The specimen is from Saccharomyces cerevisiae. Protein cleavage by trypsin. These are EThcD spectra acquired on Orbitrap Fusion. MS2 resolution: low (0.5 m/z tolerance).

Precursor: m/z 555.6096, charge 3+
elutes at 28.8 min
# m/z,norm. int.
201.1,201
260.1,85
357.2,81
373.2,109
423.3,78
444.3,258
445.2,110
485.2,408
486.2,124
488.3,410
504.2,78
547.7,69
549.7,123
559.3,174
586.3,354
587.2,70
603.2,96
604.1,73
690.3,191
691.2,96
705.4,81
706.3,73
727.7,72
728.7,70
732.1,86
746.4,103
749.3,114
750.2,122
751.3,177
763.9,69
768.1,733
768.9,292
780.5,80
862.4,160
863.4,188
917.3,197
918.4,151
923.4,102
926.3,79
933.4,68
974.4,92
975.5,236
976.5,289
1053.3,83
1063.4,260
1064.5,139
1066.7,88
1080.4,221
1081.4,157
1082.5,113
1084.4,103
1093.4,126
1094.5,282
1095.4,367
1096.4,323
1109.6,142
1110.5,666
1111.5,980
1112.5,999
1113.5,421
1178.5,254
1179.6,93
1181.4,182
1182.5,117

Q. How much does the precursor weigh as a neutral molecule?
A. Evaluating 3 × (m/z − 1.00728) gives 1663.807 Da.

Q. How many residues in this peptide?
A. Length: 14 residues.

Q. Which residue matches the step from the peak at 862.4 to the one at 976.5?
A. The distance between the peaks is 114.1, which fits the residue mass of asparagine (N), 114.0.

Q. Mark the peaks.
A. y4+ 504.2, y8+ 933.4, z3+ 373.2, z4+ 488.3, z5+ 603.2, z6+ 690.3, z8+ 917.3, z9+ 1080.4, z10+ 1181.4, b7++ 423.3, c3+ 357.2, c4+ 485.2, c5+ 586.3, c6+ 749.3, c7+ 862.4, c8+ 976.5, c9+ 1063.4, c10+ 1178.5, c2+ or z2+ 260.1, z13++ or c13++ 768.1, precursor-H2O+++ 549.7

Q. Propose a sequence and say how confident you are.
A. NKPQTYLNSDDIEK (99%)

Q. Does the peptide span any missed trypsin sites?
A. There are none.

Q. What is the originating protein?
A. Oligomycin resistance ATP-dependent permease YOR1 (YOR1, P53049), residues 61 to 74.

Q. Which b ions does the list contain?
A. b7.